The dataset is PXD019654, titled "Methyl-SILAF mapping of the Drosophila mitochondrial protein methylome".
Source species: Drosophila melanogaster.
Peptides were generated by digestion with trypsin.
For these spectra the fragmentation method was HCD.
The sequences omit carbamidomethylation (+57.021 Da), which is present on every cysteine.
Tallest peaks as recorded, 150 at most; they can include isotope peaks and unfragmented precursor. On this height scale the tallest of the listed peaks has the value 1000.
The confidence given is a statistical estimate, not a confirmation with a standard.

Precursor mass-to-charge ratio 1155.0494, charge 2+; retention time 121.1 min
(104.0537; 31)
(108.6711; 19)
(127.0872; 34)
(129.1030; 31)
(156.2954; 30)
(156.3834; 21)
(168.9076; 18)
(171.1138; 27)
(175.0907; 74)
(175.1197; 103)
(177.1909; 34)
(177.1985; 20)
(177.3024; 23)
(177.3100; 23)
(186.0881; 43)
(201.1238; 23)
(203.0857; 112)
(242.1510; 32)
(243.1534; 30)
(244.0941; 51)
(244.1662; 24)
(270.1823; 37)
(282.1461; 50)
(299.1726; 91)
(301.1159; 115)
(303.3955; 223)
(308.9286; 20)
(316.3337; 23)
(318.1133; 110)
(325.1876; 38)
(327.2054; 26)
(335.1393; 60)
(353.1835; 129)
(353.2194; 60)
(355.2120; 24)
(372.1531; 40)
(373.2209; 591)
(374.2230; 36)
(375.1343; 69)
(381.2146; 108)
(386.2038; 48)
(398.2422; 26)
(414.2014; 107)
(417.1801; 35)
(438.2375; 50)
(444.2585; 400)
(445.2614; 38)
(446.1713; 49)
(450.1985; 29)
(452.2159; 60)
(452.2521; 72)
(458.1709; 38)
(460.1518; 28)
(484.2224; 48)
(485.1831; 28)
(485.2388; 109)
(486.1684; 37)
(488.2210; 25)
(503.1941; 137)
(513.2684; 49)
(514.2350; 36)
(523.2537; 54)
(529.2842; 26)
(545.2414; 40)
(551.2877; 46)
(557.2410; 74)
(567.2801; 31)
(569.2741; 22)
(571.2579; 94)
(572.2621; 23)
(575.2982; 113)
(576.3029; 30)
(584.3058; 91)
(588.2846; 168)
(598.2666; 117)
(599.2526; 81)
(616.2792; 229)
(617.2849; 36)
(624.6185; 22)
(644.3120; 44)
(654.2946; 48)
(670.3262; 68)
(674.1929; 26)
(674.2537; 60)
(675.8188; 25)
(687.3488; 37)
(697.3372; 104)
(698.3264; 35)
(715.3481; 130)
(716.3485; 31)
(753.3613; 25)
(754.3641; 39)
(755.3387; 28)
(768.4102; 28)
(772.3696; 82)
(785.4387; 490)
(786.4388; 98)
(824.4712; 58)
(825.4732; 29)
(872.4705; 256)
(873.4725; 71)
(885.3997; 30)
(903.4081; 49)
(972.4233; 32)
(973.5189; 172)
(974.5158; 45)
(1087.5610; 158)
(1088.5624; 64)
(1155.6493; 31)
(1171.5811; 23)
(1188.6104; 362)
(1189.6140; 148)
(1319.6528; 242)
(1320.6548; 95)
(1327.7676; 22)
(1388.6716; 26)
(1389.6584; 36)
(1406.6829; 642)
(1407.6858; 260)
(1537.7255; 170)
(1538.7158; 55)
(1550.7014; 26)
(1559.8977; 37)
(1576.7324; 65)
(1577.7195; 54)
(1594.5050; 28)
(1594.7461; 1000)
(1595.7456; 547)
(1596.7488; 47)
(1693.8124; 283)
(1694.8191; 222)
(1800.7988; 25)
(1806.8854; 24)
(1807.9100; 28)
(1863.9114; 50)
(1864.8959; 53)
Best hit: AMDQGLVGMSMTNTSPLMAPTR - near certain, 99%
Chemical formula: C94H161N27O32S4
Error: +6.9 ppm
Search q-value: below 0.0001
Neutral mass: 2308.084 Da
Order not shown by the fragments: A1-M2, P16-L17, P20-T21
Marked peaks:
ion	m/z
y1 +R	175.1197
y3 +PT	373.2209
y4 +A	444.2585
y5 +M	575.2982
y7 +PL	785.4387
y8 +S	872.4705
y9 +T	973.5189
y10 +N	1087.5610
y11 +T	1188.6104
y12 +M	1319.6528
y13 +S	1406.6829
y14 +M	1537.7255
y15 +G	1594.7461
y16 +V	1693.8124
y17 +L	1806.8854
y18 +G	1863.9114
b2 +AM	203.0857
b3 +D	318.1133
b4 +Q	446.1713
b5 +G	503.1941
b6 +L	616.2792
b7 +V	715.3481
b8 +G	772.3696
b9 +M	903.4081
y3-H2O	355.2120
y7-NH3	768.4102
y11-NH3	1171.5811
y13-H2O	1388.6716
y13-NH3	1389.6584
y15-H2O	1576.7324
b5-H2O	485.1831
b5-NH3	486.1684
b6-H2O	598.2666
b6-NH3	599.2526
b7-H2O	697.3372
b7-NH3	698.3264
b8-H2O	754.3641
b8-NH3	755.3387
b9-H2O	885.3997
b10-H2O	972.4233
a2	175.0907
a6	588.2846
a7	687.3488
GL internal	171.1138
QG internal	186.0881
DQ internal	244.0941
GLV internal	270.1823
QGL internal	299.1726
DQG internal	301.1159
GLVG internal	327.2054
MDQ internal	375.1343
QGLV internal	398.2422
DQGL internal	414.2014
immonium M	104.0537
y3 isotope	374.2230
y4 isotope	445.2614
y5 isotope	576.3029
b6 isotope	617.2849
b7 isotope	716.3485
y7 isotope	786.4388
y8 isotope	873.4725
y9 isotope	974.5158
y10 isotope	1088.5624
y11 isotope	1189.6140
y12 isotope	1320.6548
y13 isotope	1407.6858
y14 isotope	1538.7158
y15 isotope	1595.7456
y15 2nd isotope	1596.7488
y16 isotope	1694.8191